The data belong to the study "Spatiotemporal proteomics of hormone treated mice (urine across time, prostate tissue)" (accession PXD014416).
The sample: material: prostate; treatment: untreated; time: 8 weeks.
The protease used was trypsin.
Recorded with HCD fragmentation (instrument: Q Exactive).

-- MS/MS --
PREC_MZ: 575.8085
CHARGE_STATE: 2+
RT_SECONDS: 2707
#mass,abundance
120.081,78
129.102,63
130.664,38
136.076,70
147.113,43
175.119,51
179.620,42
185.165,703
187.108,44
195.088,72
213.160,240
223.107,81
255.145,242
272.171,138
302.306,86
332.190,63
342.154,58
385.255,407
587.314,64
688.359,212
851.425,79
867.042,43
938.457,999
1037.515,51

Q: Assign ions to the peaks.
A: 136.08 -> Imm-Y; 175.12 -> y1; 185.17 -> a2; 187.11 -> internal VS; 213.16 -> b2; 255.15 -> y2-NH3; 272.17 -> y2; 385.26 -> y3; 587.31 -> y5; 688.36 -> y6; 851.43 -> y7; 938.46 -> y8

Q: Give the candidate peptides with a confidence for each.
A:
* IVSYTSDLPR (0.99)

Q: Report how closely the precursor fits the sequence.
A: The m/z calculates to 575.8088, so the error is -0.5 ppm.

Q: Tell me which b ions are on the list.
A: b2.

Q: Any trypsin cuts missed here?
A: The peptide contains none.

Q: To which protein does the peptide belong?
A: Matrilysin (Mmp7, Q10738), residues 113 to 122.